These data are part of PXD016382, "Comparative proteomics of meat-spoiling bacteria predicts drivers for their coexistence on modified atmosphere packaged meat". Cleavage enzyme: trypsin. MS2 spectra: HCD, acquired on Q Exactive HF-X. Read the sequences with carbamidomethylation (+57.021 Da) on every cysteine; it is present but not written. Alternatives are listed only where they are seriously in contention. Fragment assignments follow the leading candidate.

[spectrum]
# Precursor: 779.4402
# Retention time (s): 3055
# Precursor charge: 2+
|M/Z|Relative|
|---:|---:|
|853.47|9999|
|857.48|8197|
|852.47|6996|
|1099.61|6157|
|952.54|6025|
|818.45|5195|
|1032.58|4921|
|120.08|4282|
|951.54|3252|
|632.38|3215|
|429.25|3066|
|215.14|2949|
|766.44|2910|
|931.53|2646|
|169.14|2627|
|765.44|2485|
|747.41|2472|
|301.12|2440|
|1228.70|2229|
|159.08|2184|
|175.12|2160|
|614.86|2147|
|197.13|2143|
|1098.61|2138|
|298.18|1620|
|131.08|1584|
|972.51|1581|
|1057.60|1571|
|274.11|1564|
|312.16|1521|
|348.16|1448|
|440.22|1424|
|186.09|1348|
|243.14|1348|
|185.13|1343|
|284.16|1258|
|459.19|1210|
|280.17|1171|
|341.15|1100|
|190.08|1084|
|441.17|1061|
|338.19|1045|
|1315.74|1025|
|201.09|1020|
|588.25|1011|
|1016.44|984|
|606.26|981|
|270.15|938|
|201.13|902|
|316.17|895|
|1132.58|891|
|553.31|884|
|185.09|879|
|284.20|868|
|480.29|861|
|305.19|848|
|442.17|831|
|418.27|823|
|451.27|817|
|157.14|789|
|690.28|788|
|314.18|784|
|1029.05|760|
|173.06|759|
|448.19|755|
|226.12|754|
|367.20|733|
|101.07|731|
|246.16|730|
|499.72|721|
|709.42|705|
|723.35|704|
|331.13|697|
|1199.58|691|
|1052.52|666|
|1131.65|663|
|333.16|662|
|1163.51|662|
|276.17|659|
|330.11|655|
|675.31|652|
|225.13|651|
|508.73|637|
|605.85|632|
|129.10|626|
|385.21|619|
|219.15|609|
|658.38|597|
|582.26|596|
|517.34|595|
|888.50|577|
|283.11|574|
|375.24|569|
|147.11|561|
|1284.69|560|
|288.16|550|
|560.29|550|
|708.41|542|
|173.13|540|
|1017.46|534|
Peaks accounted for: y1 (175.12), y2 (276.17), y3 (375.24), y6 (632.38), y7 (747.41), y8 (818.45), y9 (931.53), y10 (1032.58), y11 (1131.65), y12 (1228.70), y12++ (614.86), y13 (1315.74), y13++ (658.38), b2 (243.14), y12-H2O++ (605.85), b2-H2O (225.13), b3-H2O (312.16), a2 (215.14), ISP-H2O internal (280.17), SPV internal (284.16), ISP internal (298.18), SPVT internal (385.21)
First choice: EISPVTLADGTVVTR
Match confidence: secure
Alternative assignments: n/a
Formula: C67H116N18O24; Calculated monoisotopic mass: 1556.8410 Da; Precursor mass error: +15.9 ppm; Bonds covered: 11 of 14; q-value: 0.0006; Protein's organism: Brochothrix thermosphacta; Order taken from the database: E1-I2, G10-V12
Probable second peptide in the scan: SADGQFVSGGSILYR/2 at m/z 778.90, with b2 (159.08), b3 (274.11), b4 (331.13), y2 (338.19), y3 (451.27), b5 (459.19), b6 (606.26), y6 (708.41), y7 (765.44), y8 (852.47), y9 (951.54), y10 (1098.61)